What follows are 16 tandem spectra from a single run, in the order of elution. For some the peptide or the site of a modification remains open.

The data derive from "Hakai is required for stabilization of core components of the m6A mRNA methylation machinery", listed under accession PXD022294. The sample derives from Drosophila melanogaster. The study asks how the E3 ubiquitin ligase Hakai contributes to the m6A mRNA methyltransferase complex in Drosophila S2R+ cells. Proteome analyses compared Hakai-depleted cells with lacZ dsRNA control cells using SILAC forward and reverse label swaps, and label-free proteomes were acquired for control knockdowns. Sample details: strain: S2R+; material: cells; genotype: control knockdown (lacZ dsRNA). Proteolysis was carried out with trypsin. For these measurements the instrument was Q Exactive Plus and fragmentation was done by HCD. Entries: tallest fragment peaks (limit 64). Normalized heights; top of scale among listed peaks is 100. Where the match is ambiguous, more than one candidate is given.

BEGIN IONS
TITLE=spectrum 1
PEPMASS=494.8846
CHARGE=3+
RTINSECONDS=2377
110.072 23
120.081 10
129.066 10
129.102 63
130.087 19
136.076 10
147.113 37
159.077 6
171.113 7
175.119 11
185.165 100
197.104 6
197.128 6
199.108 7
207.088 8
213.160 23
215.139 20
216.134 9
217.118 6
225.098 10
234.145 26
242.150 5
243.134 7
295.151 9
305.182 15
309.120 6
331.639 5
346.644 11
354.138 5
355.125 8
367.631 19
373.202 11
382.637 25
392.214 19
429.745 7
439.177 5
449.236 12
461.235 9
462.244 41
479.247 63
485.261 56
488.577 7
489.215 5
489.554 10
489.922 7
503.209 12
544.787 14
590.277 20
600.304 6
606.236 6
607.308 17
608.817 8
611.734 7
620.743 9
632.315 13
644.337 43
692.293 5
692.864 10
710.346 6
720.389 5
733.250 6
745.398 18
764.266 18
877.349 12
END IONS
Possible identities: {"VISHASDLQSSASK, carrying an iron(III) ion in place of three protons (+52.911 Da) at an undetermined site": "90%"}
Source protein: Pyruvate carboxylase (Pcb, Q0E9E2)
Peak labels:
185.17	a2
479.25	y5
129.10	y1-H2O
147.11	y1
234.15	y2
213.16	b2
110.07	Imm-H
590.28	y6-NH3
130.09	y1-NH3
392.21	y4
607.31	y6
305.18	y3
225.10	int(SH)
461.24	y5-H2O
216.13	y2-H2O
295.15	y6-H2O++
207.09	int(SH-H2O)
159.08	int(AS)
197.10	int(SH-CO)
217.12	y2-NH3
489.22	prec-NH3+++
242.15	int(LQ)
720.39	y7
692.29	y13++

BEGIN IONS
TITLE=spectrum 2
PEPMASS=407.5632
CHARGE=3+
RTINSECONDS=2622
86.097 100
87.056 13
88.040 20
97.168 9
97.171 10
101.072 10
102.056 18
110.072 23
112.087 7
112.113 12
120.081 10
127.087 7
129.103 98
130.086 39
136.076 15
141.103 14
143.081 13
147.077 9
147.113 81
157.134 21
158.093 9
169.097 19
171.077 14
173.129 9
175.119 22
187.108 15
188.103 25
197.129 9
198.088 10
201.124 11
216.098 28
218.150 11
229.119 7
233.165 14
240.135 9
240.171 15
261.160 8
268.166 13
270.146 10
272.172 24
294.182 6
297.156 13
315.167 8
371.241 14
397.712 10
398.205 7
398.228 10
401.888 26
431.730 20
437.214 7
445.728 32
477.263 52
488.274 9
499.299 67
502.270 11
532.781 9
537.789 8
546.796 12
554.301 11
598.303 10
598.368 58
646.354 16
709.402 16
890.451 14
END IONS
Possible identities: {"[Delta:H(2)C(2)]-LQAEREHLAK": "35%"}
Peak labels:
86.10	Imm-L/I
129.10	y1-H2O
147.11	y1
477.26	y8++
130.09	y1-NH3
445.73	b7++
401.89	prec-NH3+++
110.07	Imm-H
102.06	Imm-E
240.17	a2
890.45	b7
268.17	b2
112.11	a1
502.27	b8++
201.12	y2-NH3
218.15	y2
101.07	Imm-Q
532.78	y9-NH3++
537.79	b9++
437.21	b7-NH3++
112.09	Imm-R-NH3

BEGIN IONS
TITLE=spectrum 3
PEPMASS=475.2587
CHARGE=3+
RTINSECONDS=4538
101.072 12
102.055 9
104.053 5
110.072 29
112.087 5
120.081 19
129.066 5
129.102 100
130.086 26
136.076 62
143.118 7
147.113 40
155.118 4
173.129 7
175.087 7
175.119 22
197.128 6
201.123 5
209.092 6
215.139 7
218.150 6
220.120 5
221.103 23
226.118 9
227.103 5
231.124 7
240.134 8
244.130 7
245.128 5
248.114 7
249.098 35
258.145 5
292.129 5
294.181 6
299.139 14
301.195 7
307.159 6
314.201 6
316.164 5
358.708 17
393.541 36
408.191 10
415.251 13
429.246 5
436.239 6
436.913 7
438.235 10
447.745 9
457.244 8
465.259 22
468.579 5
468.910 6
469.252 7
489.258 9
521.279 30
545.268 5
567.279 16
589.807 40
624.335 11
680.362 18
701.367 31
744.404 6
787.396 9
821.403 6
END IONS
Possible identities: {"DGKKW[Oxidation]IIEYQK": "70%"}
Peak labels:
129.10	y1-H2O
136.08	Imm-Y
147.11	y1
130.09	y1-NH3
680.36	y5
567.28	y4
101.07	Imm-Q
438.24	y3
102.06	Imm-E
489.26	y7-H2O++
469.25	prec-H2O+++
436.91	y10+++
744.40	b6
307.16	b5-H2O++
316.16	b5++
429.25	b4
258.15	y2-NH3

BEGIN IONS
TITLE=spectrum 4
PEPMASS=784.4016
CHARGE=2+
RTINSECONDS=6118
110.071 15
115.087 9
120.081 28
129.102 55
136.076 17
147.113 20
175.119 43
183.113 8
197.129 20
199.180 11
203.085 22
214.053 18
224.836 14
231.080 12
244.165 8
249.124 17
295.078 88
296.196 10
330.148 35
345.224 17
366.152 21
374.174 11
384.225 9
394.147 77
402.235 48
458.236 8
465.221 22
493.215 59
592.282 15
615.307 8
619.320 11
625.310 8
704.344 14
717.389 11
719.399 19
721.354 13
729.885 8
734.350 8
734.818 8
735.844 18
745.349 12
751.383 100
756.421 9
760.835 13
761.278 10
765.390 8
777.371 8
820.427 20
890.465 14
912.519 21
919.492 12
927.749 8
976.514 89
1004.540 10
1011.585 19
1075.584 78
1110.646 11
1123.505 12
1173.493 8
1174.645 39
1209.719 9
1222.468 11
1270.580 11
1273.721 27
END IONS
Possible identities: {"MM[Dioxidation]VVVGVVM[Oxidation]ATPTGK": "50%", "M[Dioxidation]MVVVGVVM[Oxidation]ATPTGK": "40%"}
Source protein: Very-long-chain (3R)-3-hydroxyacyl-CoA dehydratase (Hacd1, Q9VKD2)
Peak labels under the best match:
976.51	y10
295.08	b2
1075.58	y11
394.15	b3
493.22	b4
129.10	y1-H2O
402.24	y4
1174.65	y12
1273.72	y13
465.22	a4
912.52	y10-CH4SO
366.15	a3
147.11	y1
820.43	y8
1011.59	y11-CH4SO
592.28	b5
721.35	y7
919.49	y9
1110.65	y12-CH4SO
756.42	y8-CH4SO
1209.72	y13-CH4SO
384.23	y4-H2O

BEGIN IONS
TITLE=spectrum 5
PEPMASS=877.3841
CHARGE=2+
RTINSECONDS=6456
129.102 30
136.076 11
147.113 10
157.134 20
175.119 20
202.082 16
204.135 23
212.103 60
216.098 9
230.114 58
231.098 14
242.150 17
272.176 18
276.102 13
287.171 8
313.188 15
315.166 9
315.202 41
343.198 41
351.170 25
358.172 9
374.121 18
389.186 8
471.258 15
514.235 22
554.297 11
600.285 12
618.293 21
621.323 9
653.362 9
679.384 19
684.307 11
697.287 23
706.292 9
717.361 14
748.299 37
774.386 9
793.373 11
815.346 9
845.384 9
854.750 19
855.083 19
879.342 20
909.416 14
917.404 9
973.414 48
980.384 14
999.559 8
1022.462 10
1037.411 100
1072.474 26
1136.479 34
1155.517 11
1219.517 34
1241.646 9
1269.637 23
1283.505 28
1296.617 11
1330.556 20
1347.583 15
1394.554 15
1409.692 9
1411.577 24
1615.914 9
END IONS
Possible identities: {"ASAIQM[Oxidation]VGTMSMYM[Dioxidation]GK": "50%", "ASAIQM[Oxidation]VGTMSM[Dioxidation]YMGK": "40%"}
Peak labels under the best match:
1037.41	y9
212.10	b3-H2O
230.11	b3
315.20	a4
343.20	b4
748.30	y6
1219.52	y11-CH4SO
1136.48	y10
129.10	y1-H2O
1283.51	y11
1411.58	y12
697.29	y12-H2O++
204.14	y2
618.29	b6
879.34	y7
242.15	int(IQ)
1394.55	y12-NH3
471.26	b5
313.19	int(AIQ)
1347.58	y12-CH4SO
980.38	y8
717.36	b7
276.10	int(QM[Oxidation])
600.29	b6-H2O
554.30	b6-CH4SO
136.08	Imm-Y
147.11	y1
845.38	prec-CH4SO++
706.29	y12++
774.39	b8
653.36	b7-CH4SO
389.19	int(IQM[Oxidation])

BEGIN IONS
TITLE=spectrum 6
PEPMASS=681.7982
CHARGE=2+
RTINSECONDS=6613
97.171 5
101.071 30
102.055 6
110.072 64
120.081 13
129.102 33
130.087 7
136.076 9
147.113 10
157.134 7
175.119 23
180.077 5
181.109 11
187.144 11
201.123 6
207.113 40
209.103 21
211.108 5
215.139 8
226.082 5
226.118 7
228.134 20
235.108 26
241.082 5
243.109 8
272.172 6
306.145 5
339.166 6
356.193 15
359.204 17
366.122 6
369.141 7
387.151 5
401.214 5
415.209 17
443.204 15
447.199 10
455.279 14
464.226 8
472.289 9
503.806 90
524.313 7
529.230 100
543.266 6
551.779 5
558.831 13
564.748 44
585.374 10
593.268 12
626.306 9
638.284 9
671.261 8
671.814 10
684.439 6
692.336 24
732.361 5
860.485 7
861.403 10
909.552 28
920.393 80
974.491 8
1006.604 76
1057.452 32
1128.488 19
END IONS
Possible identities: {"SFAHC[Nethylmaleimide]VEW[Dioxidation]AR": "85%"}
PTMs: N-ethylmaleimide on C5 and dioxidation on W8
Precursor mass error: -0.3 ppm
Source protein: E1 ubiquitin-activating enzyme (Uba1, Q8T0L3)
Residues whose order the peaks leave open: W8-A9
Peak labels:
529.23	y7++
920.39	y6
110.07	Imm-H
564.75	y8++
207.11	a2
1057.45	y7
235.11	b2
692.34	y5
175.12	y1
209.10	int(AH)
1128.49	y8
415.21	a4
443.20	b4
120.08	Imm-F
593.27	y4
181.11	int(AH-CO)
447.20	y3-NH3
638.28	y9++
671.26	b5
464.23	y3
102.06	Imm-E
366.12	int(HC[Nethylmaleimide])
306.15	b3

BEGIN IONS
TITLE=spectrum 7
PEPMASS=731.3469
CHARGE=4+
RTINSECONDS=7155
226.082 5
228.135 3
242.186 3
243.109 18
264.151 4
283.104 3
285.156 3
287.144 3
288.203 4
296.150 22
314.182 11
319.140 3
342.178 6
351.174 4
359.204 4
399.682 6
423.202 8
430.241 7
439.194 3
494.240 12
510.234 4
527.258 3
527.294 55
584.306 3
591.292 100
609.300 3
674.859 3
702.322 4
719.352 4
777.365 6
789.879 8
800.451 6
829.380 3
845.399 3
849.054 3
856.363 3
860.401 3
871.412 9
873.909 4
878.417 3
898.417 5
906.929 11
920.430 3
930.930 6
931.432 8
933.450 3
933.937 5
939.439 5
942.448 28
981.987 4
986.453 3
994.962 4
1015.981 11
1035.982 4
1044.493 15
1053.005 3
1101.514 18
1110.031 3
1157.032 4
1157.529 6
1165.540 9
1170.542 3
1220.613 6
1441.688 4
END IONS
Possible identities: {"GANVNAVDKEGDSALHYAAFGNQPATM[Oxidation]R at M+2": "99%"}
PTMs: oxidation on M27
Source protein: RING-type E3 ubiquitin transferase (mib2, Q9VJ14)
Residues whose order the peaks leave open: G1-N3, N5-A6, V7-D12, S13-L15, T26-R28
Peak labels:
591.29	y5
527.29	y5-CH4SO
942.45	b19++
296.15	y5++
243.11	b3
1101.51	b22++
1044.49	b21++
494.24	y4
906.93	b18++
314.18	a4
1015.98	b20++
1165.54	b23++
871.41	b17++
789.88	b16++
423.20	y3
430.24	y4-CH4SO
342.18	b4
777.37	b23+++
1157.53	b23-NH3++ isotope
933.94	b19-NH3++
226.08	b3-NH3
898.42	b18-NH3++
351.17	y6-H2O++
702.32	y6-NH3
1035.98	b21-NH3++
1441.69	b15
510.23	b6-NH3
719.35	y6
264.15	y5-CH4SO++
359.20	y3-CH4SO
1157.03	b23-NH3++
285.16	int(ANV)
609.30	b7-NH3
527.26	b6
1170.54	b12
439.19	b5-NH3
860.40	y24+++
319.14	int(FGN)
287.14	y5-H2O++

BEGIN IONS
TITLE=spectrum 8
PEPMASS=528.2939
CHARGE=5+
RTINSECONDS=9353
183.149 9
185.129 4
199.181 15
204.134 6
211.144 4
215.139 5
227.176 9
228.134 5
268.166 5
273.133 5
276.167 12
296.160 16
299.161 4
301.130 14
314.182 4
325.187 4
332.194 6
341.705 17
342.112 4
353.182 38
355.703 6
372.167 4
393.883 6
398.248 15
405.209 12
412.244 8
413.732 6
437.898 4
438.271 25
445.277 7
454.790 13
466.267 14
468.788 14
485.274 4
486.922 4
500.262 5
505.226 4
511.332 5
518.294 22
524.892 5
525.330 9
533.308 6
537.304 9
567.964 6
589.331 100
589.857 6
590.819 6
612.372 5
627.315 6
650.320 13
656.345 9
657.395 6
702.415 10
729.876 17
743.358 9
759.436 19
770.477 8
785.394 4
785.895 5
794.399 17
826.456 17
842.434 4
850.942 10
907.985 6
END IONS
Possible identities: {"HYAKPILLIEFDQNKPFHLQGK at M+1": "99%"}
PTMs: none
Source protein: DNA repair endonuclease XPF (mei-9, Q24087)
Residues whose order the peaks leave open: H1-Y2, D12-K15, P16-H18, G21-K22
Peak labels:
826.46	y7
794.40	y13++
729.88	y12++
468.79	b8++
301.13	b2
850.94	y14++
525.33	b9++
656.35	y11++
412.24	b7++
445.28	y4
413.73	y7++
589.86	b10++
355.70	b6++
204.13	y2
332.19	y3
785.90	y13-H2O++ isotope
273.13	a2
500.26	b4
785.39	y13-H2O++
299.16	b5++
486.92	y12+++
314.18	y3-H2O
437.90	y11+++
372.17	b3
505.23	int(IEFD)
842.43	y14-NH3++

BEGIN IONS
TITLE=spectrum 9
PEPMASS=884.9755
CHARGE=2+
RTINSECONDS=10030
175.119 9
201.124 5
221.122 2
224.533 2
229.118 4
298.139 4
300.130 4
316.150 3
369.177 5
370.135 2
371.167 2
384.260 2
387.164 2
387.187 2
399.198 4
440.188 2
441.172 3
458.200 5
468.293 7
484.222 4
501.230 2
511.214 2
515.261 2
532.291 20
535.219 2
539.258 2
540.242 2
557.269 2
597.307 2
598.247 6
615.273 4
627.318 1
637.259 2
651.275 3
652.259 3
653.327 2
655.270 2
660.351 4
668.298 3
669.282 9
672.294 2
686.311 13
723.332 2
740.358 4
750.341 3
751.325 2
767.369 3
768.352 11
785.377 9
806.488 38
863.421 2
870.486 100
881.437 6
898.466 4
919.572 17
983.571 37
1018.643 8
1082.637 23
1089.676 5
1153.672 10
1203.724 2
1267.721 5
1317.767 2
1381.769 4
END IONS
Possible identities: {"DLSANNAVIPLQPLM[Oxidation]R at M+1": "98%"}
PTMs: oxidation on M15
Residues whose order the peaks leave open: D1-L2, P10-L11, P13-M15
Peak labels:
870.49	y7
806.49	y7-CH4SO
983.57	y8
1082.64	y9
532.29	y4
919.57	y8-CH4SO
686.31	b7
768.35	b8-NH3
1153.67	y10
175.12	y1
669.28	b7-NH3
785.38	b8
1018.64	y9-CH4SO
468.29	y4-CH4SO
881.44	b9-NH3
598.25	b6-NH3
201.12	a2
1089.68	y10-CH4SO
369.18	b4-H2O
1267.72	y11
660.35	y5
298.14	b3-H2O
300.13	int(ANN)
229.12	b2
399.20	int(NNAV)
898.47	b9
1381.77	y12
615.27	b6
767.37	b8-H2O
668.30	b7-H2O
316.15	b3
1203.72	y11-CH4SO
371.17	int(ANNA)
1317.77	y12-CH4SO
387.19	b4
501.23	b5
515.26	y4-NH3
387.16	int(SANN)

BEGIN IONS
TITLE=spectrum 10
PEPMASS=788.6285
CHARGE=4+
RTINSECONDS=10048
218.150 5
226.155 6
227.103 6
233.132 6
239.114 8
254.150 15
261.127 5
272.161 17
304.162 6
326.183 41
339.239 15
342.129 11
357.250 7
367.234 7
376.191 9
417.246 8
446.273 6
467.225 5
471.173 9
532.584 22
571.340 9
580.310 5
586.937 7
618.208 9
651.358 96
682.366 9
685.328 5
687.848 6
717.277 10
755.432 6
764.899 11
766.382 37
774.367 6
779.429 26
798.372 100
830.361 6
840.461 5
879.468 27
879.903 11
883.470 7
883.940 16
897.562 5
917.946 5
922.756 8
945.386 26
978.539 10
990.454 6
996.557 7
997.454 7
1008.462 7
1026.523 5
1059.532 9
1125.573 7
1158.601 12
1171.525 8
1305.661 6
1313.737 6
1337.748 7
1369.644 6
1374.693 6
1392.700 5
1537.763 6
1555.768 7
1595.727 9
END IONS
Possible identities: {"LGTITADGKSDVFSYPEDEM[Oxidation]VLDPHLER at M+1": "99%"}
PTMs: oxidation on M20
Source protein: Ubiquitin carboxyl-terminal hydrolase (Usp5, Q9VZU7)
Residues whose order the peaks leave open: L1-T3, T5-D11, P16-E17, D18-E19, P24-H25, E27-R28
Peak labels:
798.37	y13++
651.36	y5
326.18	y5++
766.38	y6
879.47	y7
532.58	y13+++
272.16	b3
254.15	b3-H2O
1158.60	b12
879.90	y14++
342.13	int(PED)
978.54	y8
717.28	int(PEDEM[Oxidation]V)
1059.53	b11
1595.73	y13
471.17	int(PEDE)
618.21	int(PEDEM[Oxidation])
417.25	y3
922.76	y24+++
1555.77	b15
1125.57	y9
367.23	b4-H2O
586.94	y14+++
304.16	y2
227.10	int(PE)
1374.69	b14-H2O
1369.64	y11
1305.66	b13
687.85	b14-H2O++
1537.76	b15-H2O
1392.70	b14
685.33	y11++

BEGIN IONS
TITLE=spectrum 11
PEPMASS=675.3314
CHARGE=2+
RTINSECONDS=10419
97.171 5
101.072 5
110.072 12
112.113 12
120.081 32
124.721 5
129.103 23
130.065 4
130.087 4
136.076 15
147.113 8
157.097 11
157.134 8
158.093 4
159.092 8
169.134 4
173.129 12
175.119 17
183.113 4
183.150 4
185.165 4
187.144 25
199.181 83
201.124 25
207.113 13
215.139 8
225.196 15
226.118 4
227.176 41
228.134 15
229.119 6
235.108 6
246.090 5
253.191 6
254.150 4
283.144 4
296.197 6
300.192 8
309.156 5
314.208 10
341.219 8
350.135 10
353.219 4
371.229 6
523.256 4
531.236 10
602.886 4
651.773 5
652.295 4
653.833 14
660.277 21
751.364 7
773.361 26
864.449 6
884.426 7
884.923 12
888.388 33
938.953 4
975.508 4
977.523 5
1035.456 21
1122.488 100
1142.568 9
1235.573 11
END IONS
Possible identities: {"ILSFDIEC[Nethylmaleimide]AGR at M+1": "99%"}
PTMs: N-ethylmaleimide on C8
Source protein: DNA polymerase delta catalytic subunit (PolD1, P54358)
Residues whose order the peaks leave open: C8-G10
Peak labels:
1122.49	y9
199.18	a2
227.18	b2
888.39	y7
120.08	Imm-F
773.36	y6
201.12	int(LS)
660.28	y5
1035.46	y8
175.12	y1
207.11	int(SF-CO)
173.13	int(LS-CO)
1235.57	y10
531.24	y4
350.14	int(SFD)
314.21	b3
296.20	b3-H2O
235.11	int(SF)
229.12	int(DI)
158.09	y1-NH3
183.11	int(LS-H2O)

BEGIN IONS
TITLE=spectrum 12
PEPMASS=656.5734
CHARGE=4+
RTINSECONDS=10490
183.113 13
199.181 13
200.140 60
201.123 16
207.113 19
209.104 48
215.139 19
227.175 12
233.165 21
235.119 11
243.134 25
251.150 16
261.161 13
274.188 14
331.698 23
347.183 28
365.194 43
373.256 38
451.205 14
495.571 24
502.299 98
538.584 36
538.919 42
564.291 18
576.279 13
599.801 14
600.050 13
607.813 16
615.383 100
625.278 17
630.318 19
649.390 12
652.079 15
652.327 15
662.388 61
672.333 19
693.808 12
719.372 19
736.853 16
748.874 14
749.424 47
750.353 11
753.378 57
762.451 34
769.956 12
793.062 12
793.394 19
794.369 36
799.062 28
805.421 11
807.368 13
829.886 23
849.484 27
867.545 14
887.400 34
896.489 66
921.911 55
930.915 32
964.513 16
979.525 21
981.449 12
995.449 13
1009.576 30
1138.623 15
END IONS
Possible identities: {"NLHPAC[Nethylmaleimide]SKEELHELFSPFGTIK at M+1": "50%"}
Peak labels:
896.49	y8
662.39	y6
200.14	a2
753.38	y19+++
749.42	y7
365.19	b3
538.92	b13+++ isotope
538.58	b13+++
1009.58	y9
347.18	b3-H2O
799.06	y20+++
495.57	b12+++
331.70	y6++
201.12	y4-NH3++
652.33	prec-NH3++++ isotope
1138.62	y10
652.08	prec-NH3++++
576.28	b14+++
807.37	b13++

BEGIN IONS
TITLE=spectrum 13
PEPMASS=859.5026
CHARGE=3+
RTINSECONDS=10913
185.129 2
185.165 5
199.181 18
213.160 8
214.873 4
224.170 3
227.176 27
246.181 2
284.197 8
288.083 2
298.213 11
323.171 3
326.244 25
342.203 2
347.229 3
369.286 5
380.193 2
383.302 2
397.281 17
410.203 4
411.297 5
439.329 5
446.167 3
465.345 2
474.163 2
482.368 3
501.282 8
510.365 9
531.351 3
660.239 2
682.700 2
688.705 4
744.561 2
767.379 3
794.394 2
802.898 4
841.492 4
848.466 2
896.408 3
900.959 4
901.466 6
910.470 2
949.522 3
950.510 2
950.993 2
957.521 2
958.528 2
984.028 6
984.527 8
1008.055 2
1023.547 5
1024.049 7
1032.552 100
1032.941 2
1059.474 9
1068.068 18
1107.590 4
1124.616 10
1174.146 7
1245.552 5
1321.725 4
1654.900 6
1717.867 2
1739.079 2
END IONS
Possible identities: {"LIVLAPPQSPHVTLSATTTDALTVK at M+3": "90%"}
PTMs: none
Source protein: Cell adhesion molecule Dscam1 (Dscam1, Q0E9H9)
Residues whose order the peaks leave open: P7-S9, P10-V12, T13-L14, S15-A16, T18-D20, A21-L22, V24-K25
Peak labels:
1032.55	y20++
227.18	b2
326.24	b3
199.18	a2
1068.07	y21++
397.28	int(IVLA)
1124.62	y22++
510.37	b5
284.20	int(VLA)
984.53	y19++ isotope
213.16	int(IV)
1024.05	y20-H2O++ isotope
1174.15	y23++
1654.90	y16
984.03	y19++
185.17	int(IV-CO)
439.33	b4
1023.55	y20-H2O++
410.20	int(PPQS)
1107.59	y11
1321.73	y13
347.23	y3
531.35	y5
949.52	y9
482.37	a5
323.17	int(PPQ)
848.47	y8
246.18	y2
185.13	int(LA)

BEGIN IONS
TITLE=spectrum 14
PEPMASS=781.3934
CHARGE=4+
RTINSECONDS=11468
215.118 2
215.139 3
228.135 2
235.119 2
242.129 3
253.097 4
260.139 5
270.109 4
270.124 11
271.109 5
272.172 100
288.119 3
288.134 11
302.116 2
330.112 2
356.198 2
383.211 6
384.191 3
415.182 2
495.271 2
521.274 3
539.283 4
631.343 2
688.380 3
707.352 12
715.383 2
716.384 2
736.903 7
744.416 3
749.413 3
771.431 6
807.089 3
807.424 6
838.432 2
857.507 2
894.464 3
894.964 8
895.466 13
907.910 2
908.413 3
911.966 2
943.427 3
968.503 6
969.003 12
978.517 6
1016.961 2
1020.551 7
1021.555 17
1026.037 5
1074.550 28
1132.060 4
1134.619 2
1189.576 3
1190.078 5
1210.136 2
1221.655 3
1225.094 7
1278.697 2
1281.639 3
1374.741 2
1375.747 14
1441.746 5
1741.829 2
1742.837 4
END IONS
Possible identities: {"WTIADDPPIVAEHQENVQVPHFLPDPR at M+2": "60%"}
Peak labels:
272.17	y2
707.35	int(PHFLPD)
288.13	b2
270.12	b2-H2O
383.21	b3-H2O
978.52	y8
807.42	y21+++ isotope
260.14	a2
807.09	y21+++
415.18	int(IADD)
495.27	int(PHFL)
838.43	y14++
1210.14	y21++

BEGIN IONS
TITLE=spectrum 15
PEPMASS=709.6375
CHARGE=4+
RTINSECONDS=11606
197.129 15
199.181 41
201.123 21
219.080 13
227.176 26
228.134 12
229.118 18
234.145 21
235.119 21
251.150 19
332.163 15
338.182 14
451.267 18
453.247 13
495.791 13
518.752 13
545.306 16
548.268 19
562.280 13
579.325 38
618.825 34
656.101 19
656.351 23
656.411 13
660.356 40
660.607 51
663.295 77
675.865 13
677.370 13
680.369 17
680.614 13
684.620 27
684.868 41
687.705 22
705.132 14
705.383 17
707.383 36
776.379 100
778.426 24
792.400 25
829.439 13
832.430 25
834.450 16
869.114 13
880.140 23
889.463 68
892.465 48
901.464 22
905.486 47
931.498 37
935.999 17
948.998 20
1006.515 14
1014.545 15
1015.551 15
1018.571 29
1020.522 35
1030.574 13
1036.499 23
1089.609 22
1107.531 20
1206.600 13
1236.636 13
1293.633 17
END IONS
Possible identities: {"VPHLNKFQTLLLHSWQNAQQIYR at M+1": "98%"}
PTMs: none
Source protein: GPI ethanolamine phosphate transferase 3, catalytic subunit (PIG-O, Q7YU86)
Residues whose order the peaks leave open: L4-Q8, T9-H13, Y22-R23
Peak labels:
660.61	y21++++ isotope
892.47	y7
684.87	y22++++ isotope
660.36	y21++++
579.33	y4
707.38	y5
1020.52	y8
684.62	y22++++
778.43	y6
880.14	y21+++
451.27	y3
705.38	prec-NH3++++ isotope
936.00	y15++
1293.63	y10
834.45	y20+++
197.13	b2
705.13	prec-NH3++++
338.18	y2
1206.60	y9

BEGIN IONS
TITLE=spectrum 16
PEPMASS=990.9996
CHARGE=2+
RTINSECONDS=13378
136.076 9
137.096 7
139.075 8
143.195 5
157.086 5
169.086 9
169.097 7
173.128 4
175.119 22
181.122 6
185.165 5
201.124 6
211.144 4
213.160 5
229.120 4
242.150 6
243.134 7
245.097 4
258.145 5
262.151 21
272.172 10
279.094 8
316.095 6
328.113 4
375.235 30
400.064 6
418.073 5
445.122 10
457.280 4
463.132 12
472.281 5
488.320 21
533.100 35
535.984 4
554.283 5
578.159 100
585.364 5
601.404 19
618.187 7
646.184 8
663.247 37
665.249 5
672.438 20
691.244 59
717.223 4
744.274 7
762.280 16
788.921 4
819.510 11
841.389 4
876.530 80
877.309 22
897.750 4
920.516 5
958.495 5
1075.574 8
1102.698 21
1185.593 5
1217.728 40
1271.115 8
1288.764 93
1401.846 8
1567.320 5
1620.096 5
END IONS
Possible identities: {"C[Nethylmaleimide]SM[Oxidation]DIADLLGFALILSR at M+2": "90%"}
PTMs: N-ethylmaleimide on C1 and oxidation on M3
Source protein: BOS complex subunit TMEM147 (anon-35Fc, Q9V3I6)
Residues whose order the peaks leave open: C1-S2
Peak labels:
578.16	b4
1288.76	y12
876.53	y8
691.24	b5
1217.73	y11
663.25	a5
375.24	y3
175.12	y1
877.31	b7
262.15	y2
488.32	y4
1102.70	y10
672.44	y6
601.40	y5
762.28	b6
463.13	b3
819.51	y7
445.12	b3-H2O
1401.85	y13
744.27	b6-H2O
316.10	b2
201.12	int(LS)
229.12	int(DI)
173.13	int(LS-CO)